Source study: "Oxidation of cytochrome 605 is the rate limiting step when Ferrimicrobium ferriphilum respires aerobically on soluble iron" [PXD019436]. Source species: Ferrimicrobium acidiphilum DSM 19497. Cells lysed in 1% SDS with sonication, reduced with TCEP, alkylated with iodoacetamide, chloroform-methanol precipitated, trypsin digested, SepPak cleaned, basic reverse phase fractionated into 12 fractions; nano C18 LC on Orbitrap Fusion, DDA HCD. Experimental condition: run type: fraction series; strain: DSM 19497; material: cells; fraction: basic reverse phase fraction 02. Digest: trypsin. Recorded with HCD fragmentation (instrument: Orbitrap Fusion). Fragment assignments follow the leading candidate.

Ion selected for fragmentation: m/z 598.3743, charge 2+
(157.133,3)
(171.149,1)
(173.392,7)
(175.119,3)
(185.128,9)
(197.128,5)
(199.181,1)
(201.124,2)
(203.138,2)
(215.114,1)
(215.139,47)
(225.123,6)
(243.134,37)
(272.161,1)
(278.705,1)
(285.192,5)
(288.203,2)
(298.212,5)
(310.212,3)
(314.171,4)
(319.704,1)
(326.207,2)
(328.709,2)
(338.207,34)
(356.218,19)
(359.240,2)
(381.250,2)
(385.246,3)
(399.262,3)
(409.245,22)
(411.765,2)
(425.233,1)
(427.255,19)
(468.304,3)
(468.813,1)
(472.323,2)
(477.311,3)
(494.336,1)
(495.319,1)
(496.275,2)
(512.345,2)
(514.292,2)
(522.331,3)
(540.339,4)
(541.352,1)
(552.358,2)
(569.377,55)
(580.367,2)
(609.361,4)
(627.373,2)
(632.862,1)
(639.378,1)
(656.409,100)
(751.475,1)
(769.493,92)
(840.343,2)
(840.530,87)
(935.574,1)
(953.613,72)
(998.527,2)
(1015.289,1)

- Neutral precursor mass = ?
  Neutral mass = 2 × (m/z − 1.00728) = 1194.734 Da.

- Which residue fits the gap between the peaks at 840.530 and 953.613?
  With a residue mass of 113.084, leucine or isoleucine (L/I) matches the gap of 113.083.

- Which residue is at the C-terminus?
  Arginine (R)

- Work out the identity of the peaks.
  {"y1": 175.119, "y2": 288.203, "y3": 359.240, "y4": 472.323, "y5": 569.377, "y5 2+": 285.192, "y6": 656.409, "y6 2+": 328.709, "y7": 769.493, "y7 2+": 385.246, "y8": 840.530, "y9": 953.613, "y9 2+": 477.311, "b2": 243.134, "b3": 356.218, "b4": 427.255, "b5": 540.339, "b6": 627.373, "y6-NH3": 639.378, "y6-H2O 2+": 319.704, "y7-H2O": 751.475, "y8-H2O 2+": 411.765, "y9-H2O 2+": 468.304, "b2-H2O": 225.123, "b3-H2O": 338.207, "b4-H2O": 409.245, "b5-H2O": 522.331, "b6-H2O": 609.361, "a2": 215.139, "a4": 399.262, "a5": 512.345, "LA-CO internal": 157.133, "LA internal": 185.128, "LS internal": 201.124, "ALS internal": 272.161, "ILA internal": 298.212}

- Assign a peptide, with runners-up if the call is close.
  EILALSPLALR
Confidence: confident